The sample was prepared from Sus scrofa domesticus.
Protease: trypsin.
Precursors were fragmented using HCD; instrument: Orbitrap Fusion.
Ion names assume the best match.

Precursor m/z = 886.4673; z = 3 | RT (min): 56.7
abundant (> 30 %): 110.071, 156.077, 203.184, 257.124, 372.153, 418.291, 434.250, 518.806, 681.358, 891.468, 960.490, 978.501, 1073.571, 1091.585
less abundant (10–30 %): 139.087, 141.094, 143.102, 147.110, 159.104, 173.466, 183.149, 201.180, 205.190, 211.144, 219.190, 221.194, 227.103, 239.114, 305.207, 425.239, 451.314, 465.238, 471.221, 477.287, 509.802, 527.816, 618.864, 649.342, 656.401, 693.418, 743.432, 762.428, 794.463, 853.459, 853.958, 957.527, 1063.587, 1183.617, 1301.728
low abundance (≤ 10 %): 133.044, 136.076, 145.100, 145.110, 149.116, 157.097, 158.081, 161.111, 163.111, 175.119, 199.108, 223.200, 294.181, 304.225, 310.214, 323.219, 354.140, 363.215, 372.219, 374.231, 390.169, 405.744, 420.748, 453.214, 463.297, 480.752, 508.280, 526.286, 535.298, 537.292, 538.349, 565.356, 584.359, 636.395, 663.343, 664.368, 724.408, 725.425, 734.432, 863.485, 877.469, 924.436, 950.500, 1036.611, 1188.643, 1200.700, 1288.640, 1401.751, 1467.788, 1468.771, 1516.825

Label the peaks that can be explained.
  451.31 y(1)
  565.36 y(2)
  636.40 y(3)
  693.42 y(4)
  794.46 y(5)
  957.53 y(6)
  1183.62 y(8)
  418.29 b(1)
  656.40 b(3)
  743.43 b(4)
  372.22 b(4)^2
  420.75 b(5)^2
  477.29 b(6)^2
  527.82 b(7)^2
  584.36 b(8)^2
  664.37 b(9)^2
  725.43 b(4)-H2O
  363.22 b(4)-H2O^2
  1036.61 b(7)-H2O
  518.81 b(7)-H2O^2
  110.07 imm. H
  133.04 imm. C(cam)
  136.08 imm. Y

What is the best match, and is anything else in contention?
#1 [iTRAQ8plex]-ITHSPLTIC[Carbamidomethyl]FPEYTGANK[iTRAQ8plex] - firm, 99%

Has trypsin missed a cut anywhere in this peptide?
No site was missed.

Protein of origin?
Guanine nucleotide-binding protein G(i) subunit alpha-2 (GNAI2, Q06AS6), residues 279 to 296 (not unique: other genes encoding it, 2).

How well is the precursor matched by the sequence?
The calculated m/z is 886.4788, so the error is -12.9 ppm.

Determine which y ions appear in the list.
y1, y2, y3, y4, y5, y6 and y8.